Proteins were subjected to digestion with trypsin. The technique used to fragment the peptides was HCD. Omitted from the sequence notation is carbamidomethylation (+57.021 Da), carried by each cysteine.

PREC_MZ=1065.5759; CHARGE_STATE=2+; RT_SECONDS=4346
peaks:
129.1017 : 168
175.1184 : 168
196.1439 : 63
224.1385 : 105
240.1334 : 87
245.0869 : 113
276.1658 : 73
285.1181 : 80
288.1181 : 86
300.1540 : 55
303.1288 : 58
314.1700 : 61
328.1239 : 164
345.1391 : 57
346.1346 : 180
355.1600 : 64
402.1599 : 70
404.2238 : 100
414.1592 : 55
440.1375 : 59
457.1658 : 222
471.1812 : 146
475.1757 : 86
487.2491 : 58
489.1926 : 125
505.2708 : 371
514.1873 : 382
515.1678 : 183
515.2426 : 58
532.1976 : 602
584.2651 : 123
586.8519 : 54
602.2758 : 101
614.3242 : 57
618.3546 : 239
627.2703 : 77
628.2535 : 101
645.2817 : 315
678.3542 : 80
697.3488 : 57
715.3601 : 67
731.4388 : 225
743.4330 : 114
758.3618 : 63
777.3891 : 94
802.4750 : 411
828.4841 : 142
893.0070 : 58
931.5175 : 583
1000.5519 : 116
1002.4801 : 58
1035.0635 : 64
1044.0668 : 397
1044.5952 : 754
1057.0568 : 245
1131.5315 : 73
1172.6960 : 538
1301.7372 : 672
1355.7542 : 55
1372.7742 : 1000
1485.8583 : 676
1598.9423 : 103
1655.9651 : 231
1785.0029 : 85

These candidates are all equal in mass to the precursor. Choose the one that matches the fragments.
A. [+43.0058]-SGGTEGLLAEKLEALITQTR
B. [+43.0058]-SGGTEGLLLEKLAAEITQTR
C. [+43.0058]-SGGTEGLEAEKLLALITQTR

A, peptide [+43.0058]-SGGTEGLLAEKLEALITQTR. Number of matched b and y ions: 27 for A, 20 for B and 20 for C.

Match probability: 0.99
Assignments: y1 175.1184; b3 245.0869; y2 276.1658; GTE internal 288.1181; EGL internal 300.1540; LAE internal 314.1700; b4-18 328.1239; GGTE internal 345.1391; b4 346.1346; y3 404.2238; b5-18 457.1658; b5 475.1757; y4 505.2708; b6-18 514.1873; b6 532.1976; y10^2+ 586.8519; y5 618.3546; b7-18 627.2703; b7 645.2817; y6 731.4388; y13^2+ 743.4330; b8 758.3618; y7 802.4750; y15^2+ 828.4841; y16^2+ 893.0070; y8 931.5175; y19^2+ 1000.5519; y9 1044.5952; precursor-17^2+ 1057.0568; y10 1172.6960; y11 1301.7372; y12-17 1355.7542; y12 1372.7742; y13 1485.8583; y14 1598.9423; y15 1655.9651; y16 1785.0029